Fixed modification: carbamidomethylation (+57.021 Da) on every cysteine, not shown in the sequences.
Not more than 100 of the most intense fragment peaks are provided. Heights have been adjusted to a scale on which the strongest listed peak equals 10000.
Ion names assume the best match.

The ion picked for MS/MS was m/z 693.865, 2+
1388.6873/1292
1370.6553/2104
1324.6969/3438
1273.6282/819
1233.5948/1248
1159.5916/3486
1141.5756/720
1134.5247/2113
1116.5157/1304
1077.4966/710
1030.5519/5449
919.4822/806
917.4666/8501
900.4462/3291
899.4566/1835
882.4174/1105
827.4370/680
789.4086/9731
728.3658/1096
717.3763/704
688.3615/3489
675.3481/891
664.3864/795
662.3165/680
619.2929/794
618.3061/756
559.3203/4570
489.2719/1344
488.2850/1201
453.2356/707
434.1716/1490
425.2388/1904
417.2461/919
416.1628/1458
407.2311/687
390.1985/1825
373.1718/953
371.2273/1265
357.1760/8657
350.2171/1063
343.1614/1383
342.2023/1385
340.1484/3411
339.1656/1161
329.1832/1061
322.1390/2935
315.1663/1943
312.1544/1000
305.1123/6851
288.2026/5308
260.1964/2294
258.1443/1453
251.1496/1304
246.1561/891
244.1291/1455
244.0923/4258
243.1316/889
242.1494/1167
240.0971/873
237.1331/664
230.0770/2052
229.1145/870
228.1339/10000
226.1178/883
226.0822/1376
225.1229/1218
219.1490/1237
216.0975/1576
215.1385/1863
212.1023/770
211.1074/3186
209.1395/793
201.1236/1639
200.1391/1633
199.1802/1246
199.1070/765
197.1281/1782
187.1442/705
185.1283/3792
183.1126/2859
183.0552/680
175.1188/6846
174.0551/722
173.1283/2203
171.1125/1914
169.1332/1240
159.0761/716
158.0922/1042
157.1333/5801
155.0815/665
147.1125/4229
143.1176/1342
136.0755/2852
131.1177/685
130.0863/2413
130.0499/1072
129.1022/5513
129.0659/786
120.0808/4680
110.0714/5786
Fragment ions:
y1 175.1188
y2 288.2026
y3 417.2461
y4 488.2850
y5 559.3203
y6 688.3615
y7 789.4086
y8 917.4666
y9 1030.5519
y10 1159.5916
y11 1273.6282
b2 228.1339
b3 357.1760
y1-NH3 158.0922
y8-NH3 900.4462
y10-H2O 1141.5756
b2-NH3 211.1074
b3-H2O 339.1656
b3-NH3 340.1484
b4-NH3 453.2356
b8-NH3 882.4174
a2 200.1391
a3 329.1832
internal EL-CO 215.1385
internal NE-CO 216.0975
internal EL-H2O 225.1229
internal NE-H2O 226.0822
internal LQ 242.1494
internal EL 243.1316
internal NE 244.0923
internal TEAA 373.1718
Top hit: LNELQTEAAELR
Chance of being right: 0.99
Not ruled out: n/a
Mods: none | Calculated mass: 1385.7151 Da | Backbone bonds with an ion: 11 of 11 | Species: Spodoptera frugiperda | Measured neutral mass: 1385.715 Da | Order taken from the database: none

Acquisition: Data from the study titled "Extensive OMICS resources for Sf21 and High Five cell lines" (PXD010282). Species listed for the study: Spodoptera frugiperda and Trichoplusia ni. Digest: trypsin. These are deconvoluted peaks, so an ion of higher charge, the precursor included, can appear at its 1+ m/z.